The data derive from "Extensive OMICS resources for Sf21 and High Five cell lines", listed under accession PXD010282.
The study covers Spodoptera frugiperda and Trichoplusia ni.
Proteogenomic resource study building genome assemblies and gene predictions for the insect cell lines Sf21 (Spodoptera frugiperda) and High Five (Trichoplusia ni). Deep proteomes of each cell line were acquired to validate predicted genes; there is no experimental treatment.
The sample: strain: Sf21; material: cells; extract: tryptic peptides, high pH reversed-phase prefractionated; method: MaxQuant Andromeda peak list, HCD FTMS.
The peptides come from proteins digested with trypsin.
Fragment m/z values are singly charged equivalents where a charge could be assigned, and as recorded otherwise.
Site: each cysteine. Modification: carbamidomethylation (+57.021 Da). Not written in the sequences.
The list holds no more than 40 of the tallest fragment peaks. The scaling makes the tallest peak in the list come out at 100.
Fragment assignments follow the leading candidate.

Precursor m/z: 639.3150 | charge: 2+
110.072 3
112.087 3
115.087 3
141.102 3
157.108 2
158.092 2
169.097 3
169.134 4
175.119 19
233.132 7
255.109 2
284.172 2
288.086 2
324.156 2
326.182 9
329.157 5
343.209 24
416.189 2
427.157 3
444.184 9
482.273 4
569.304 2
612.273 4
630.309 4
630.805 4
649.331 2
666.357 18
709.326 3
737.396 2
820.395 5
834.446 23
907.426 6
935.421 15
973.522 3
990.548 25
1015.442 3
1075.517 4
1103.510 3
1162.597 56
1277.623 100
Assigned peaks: 175.119 [y1+ +R]; 343.209 [y3+ +PA]; 569.304 [y5+ +PE]; 666.357 [y6+ +P]; 737.396 [y7+ +A]; 834.446 [y8+ +P]; 990.548 [y9+ +R]; 1162.597 [y11+ +GD]; 288.086 [b3+ +DGD]; 444.184 [b4+ +R]; 612.273 [b6+ +PA]; 709.326 [b7+ +P]; 935.421 [b9+ +PE]; 1103.510 [b11+ +PA]; 157.108 [y1-H2O+]; 158.092 [y1-NH3+]; 326.182 [y3-NH3+]; 649.331 [y6-NH3+]; 973.522 [y9-NH3+]; 427.157 [b4-NH3+]; 1015.442 [b10-NH3+]; 416.189 [a4+]; 907.426 [a9+]; 1075.517 [a11+]; 630.309 [precursor-H2O++]; 630.805 [precursor-NH3++]; 1277.623 [precursor+]; 141.102 [int. PA-CO]; 169.097 [int. PA]; 324.156 [int. PPE]; 329.157 [int. GDR]; 112.087 [imm(R-NH3)]
Sequences that fit:
* DGDRPAPPEPAR (prob. 99%)
Mods: none
Formula: C53H84N18O19
Precursor error: -0.4 ppm
Explained intensity: 93%
Stretches of unproven order: G2-D3, P8-E9, P10-A11